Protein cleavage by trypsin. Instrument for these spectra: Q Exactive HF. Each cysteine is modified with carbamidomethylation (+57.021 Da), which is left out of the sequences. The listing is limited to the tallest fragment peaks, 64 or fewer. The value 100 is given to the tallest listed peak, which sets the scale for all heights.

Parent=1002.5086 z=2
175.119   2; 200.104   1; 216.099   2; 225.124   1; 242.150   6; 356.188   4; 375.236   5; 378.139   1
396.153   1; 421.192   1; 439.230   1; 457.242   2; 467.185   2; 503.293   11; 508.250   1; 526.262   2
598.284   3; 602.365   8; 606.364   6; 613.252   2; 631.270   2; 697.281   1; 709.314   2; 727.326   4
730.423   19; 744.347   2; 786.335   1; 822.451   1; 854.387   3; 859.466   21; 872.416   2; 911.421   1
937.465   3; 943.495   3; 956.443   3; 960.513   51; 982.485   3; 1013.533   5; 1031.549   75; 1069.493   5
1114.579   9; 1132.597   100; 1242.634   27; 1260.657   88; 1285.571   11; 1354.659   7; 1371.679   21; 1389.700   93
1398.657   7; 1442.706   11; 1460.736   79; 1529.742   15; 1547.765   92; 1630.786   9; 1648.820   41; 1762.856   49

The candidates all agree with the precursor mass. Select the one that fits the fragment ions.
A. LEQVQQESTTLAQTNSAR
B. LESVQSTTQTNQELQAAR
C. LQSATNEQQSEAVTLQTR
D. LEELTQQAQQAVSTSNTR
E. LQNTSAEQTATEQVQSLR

E
Matching b and y ions: 1 for A, 1 for B, 8 for C, 1 for D and 19 for E.

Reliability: 99%
Fragment assignments: 175.119 (y1) | 216.099 (internal NT) | 225.124 (b2-NH3) | 242.150 (b2) | 375.236 (y3) | 439.230 (b4-H2O) | 457.242 (b4) | 503.293 (y4) | 526.262 (b5-H2O) | 598.284 (b6-NH3) | 602.365 (y5) | 727.326 (b7-NH3) | 730.423 (y6) | 744.347 (b7) | 859.466 (y7) | 872.416 (b8) | 943.495 (y8-NH3) | 956.443 (b9-NH3) | 960.513 (y8) | 1013.533 (y9-H2O) | 1031.549 (y9) | 1114.579 (y10-H2O) | 1132.597 (y10) | 1260.657 (y11) | 1371.679 (y12-H2O) | 1389.700 (y12) | 1460.736 (y13) | 1547.765 (y14) | 1648.820 (y15) | 1762.856 (y16)